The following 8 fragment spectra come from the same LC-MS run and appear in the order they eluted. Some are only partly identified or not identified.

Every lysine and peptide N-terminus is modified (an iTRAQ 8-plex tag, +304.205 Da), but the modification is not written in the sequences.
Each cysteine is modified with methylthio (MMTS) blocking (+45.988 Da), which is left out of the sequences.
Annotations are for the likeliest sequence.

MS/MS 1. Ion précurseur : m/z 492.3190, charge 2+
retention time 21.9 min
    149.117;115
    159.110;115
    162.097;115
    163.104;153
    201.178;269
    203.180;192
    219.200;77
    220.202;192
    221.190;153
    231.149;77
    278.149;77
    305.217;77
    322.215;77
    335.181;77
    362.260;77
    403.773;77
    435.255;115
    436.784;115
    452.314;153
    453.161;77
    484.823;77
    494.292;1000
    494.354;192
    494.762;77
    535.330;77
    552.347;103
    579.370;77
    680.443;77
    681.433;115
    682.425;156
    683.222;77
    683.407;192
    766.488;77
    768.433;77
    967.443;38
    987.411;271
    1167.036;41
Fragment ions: -
Candidates, best first: unidentified

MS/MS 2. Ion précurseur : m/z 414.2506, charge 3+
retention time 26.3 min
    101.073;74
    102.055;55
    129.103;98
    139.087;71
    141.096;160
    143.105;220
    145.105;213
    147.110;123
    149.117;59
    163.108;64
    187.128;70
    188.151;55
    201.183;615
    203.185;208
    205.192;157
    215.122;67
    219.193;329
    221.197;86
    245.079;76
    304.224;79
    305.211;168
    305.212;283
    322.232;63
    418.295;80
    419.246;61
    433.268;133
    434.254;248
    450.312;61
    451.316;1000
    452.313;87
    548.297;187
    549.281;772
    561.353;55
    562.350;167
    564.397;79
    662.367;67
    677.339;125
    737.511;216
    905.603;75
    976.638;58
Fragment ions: -
Candidates, best first: unassigned

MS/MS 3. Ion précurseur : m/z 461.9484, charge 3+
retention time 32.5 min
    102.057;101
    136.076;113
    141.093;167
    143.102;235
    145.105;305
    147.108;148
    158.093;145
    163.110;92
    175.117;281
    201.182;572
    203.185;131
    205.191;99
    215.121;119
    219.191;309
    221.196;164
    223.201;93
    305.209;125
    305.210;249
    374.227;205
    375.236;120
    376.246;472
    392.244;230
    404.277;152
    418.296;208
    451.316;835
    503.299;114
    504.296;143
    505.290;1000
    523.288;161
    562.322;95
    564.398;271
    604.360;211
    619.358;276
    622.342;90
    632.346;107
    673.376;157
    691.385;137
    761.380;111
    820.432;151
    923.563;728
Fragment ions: 451.32 y1 | 564.40 y2 | 376.25 b1 | 505.29 b2 | 604.36 b3 | 691.39 b4 | 820.43 b5 | 673.38 b4-H2O | 305.21 whole tag
Candidates, best first:
1. AEVSELK (confidence 0.90)
Theoretical neutral mass: 1382.8231 Da

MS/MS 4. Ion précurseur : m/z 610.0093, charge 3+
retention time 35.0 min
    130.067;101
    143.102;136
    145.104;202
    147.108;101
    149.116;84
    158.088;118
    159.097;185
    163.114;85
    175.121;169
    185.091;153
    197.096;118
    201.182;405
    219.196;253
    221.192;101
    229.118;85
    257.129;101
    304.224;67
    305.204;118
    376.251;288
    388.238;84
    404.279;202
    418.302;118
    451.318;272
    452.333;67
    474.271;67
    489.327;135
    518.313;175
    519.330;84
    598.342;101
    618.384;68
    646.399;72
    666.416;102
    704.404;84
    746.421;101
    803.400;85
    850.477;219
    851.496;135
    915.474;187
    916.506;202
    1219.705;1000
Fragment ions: -
Candidates, best first: no reliable match

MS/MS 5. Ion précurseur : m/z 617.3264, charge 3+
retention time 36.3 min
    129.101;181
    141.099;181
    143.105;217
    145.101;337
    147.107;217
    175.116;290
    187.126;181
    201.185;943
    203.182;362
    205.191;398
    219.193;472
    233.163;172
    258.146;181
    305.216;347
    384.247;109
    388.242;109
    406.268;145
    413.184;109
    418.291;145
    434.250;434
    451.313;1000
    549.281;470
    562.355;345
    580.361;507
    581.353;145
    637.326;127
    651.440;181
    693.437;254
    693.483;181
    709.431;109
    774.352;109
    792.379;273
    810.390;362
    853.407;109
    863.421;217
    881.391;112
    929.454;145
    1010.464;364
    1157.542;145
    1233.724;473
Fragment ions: 451.31 y1 | 580.36 y2 | 693.44 y3 | 434.25 b1 | 549.28 b2 | 810.39 b5 | 1010.46 b7 | 1157.54 b8 | 562.36 y2-H2O | 792.38 b5-H2O | 863.42 b6-H2O | 406.27 a1
Candidates, best first:
1. EDSSSAEFLEK (confidence 0.95)
Theoretical neutral mass: 1848.9566 Da

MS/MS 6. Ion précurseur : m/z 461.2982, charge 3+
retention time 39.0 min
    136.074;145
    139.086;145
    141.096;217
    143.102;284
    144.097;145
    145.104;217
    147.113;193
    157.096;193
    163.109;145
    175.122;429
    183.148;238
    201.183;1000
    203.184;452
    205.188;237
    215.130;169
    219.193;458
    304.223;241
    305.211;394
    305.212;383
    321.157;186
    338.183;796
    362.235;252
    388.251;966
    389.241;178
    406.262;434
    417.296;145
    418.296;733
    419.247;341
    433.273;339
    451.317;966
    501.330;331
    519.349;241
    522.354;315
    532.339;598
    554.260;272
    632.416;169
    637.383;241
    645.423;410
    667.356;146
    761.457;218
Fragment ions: -
Candidates, best first: no peptide assigned

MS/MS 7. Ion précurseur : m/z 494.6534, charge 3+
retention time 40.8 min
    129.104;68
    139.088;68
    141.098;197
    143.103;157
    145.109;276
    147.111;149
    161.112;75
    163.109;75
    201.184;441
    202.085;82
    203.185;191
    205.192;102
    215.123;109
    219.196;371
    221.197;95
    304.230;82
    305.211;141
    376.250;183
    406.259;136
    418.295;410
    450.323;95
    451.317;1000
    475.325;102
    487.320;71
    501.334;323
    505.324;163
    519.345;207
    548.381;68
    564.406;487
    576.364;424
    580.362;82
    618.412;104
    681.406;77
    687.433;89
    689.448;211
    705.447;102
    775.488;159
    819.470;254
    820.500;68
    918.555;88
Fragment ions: 451.32 y1 | 564.41 y2 | 418.30 b1 | 519.35 b2 | 618.41 b3 | 705.45 b4 | 918.56 b6 | 501.33 b2-H2O | 687.43 b4-H2O | 305.21 whole tag
Candidates, best first:
1. LTVSNVLK (confidence 0.95)
Theoretical neutral mass: 1480.9438 Da

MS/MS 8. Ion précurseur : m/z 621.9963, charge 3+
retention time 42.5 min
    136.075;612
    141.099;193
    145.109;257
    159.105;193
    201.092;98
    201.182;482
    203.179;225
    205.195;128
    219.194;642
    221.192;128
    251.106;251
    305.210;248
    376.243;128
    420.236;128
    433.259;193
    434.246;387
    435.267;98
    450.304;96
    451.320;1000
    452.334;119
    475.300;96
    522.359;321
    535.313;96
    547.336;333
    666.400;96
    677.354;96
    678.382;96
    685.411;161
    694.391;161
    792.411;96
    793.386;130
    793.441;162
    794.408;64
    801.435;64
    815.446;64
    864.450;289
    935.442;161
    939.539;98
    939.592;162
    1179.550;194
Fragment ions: 451.32 y1 | 522.36 y2 | 685.41 y3 | 547.34 b2 | 678.38 b3 | 864.45 b5 | 1179.55 b8 | 136.08 immonium Y
Candidates, best first:
1. EIMDAAEDYAK (confidence 0.65)

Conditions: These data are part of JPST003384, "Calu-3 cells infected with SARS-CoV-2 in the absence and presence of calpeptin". Sample from Homo sapiens. Experimental condition: strain: Calu-3; material: cells. Protein digestion was performed with trypsin. Recorded on TripleTOF 5600.